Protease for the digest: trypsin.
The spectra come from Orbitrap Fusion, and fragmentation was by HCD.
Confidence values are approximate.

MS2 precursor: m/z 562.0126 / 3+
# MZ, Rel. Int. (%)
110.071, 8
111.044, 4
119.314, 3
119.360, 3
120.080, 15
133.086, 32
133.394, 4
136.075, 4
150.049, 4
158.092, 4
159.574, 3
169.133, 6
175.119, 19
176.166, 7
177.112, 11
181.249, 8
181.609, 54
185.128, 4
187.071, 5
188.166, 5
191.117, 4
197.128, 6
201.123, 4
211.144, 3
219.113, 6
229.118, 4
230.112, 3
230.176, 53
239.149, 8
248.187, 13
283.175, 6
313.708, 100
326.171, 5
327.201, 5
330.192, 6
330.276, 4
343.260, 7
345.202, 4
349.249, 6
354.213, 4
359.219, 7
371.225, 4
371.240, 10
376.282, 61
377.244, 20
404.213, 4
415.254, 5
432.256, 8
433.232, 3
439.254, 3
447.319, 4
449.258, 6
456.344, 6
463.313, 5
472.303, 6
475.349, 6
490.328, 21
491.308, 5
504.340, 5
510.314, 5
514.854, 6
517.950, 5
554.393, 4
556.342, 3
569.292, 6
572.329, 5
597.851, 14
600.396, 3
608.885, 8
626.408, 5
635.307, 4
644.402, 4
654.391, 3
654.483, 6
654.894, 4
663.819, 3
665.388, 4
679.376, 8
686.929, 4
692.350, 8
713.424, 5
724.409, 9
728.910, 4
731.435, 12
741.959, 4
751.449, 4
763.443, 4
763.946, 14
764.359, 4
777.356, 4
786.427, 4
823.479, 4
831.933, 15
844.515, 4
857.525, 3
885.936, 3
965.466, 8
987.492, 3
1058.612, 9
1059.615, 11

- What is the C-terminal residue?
  Arginine [R].

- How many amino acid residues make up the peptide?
  13 residues.

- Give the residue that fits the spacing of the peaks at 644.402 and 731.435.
  Taking the difference yields 87.033, in agreement with serine (S), residue mass 87.032.

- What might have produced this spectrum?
  (tmt)-FLPGSLVDVRPVR
Posterior probability: 0.99

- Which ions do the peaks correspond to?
  y5++ 313.708
b2 490.328
b1 377.244
y1 175.119
imm(F) 120.080
y11++ 597.851
b5 731.435
b8 iso1 1059.615
y3 371.240
y6-NH3 724.409
b8 1058.612
b2-H2O 472.303
a1 349.249
internal-PGSLVD 569.292
y4-NH3 510.314
y5 626.408
b5-H2O 713.424
y12++ iso1 654.894
b6 844.515
b4 644.402
y1-NH3 158.092
y3-NH3 354.213
y7-NH3 823.479
y6++ 371.225
precursor-NH3+++ 556.342
y12++ 654.391